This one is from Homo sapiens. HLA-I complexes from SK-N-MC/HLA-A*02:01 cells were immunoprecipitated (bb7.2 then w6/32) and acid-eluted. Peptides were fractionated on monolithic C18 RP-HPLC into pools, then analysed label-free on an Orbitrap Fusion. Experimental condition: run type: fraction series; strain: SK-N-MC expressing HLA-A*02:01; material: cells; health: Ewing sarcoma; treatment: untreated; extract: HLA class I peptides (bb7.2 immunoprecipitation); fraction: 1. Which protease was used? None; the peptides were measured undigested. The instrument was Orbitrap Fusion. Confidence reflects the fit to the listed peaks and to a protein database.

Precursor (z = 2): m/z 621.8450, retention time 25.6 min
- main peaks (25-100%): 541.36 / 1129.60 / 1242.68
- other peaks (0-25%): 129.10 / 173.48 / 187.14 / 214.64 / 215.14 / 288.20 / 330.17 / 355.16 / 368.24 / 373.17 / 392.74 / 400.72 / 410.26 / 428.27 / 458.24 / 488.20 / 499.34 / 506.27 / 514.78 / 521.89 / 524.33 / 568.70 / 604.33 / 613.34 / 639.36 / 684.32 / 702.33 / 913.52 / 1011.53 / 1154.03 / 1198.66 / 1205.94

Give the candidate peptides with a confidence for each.
TLDEKDPRRL
ID confidence: 99%

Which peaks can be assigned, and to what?
187.14 is a2, 215.14 is b2, 288.20 is y2, 330.17 is b3, 355.16 is int DEK-H2O, 373.17 is int DEK, 392.74 is y6 2+, 410.26 is int PRR, 488.20 is int DEKD, 514.78 is y8 2+, 524.33 is y4-NH3, 541.36 is y4, 613.34 is p-NH3 2+, 639.36 is y5-NH3, 684.32 is b6-H2O, 702.33 is b6, 913.52 is y7, 1011.53 is y8-NH3, 1242.68 is p

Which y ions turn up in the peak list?
y2, y4, y6, y7 and y8.

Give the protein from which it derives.
Small ribosomal subunit protein uS4 (RPS9, P46781), residues 62 to 71.

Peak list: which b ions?
b2, b3 and b6.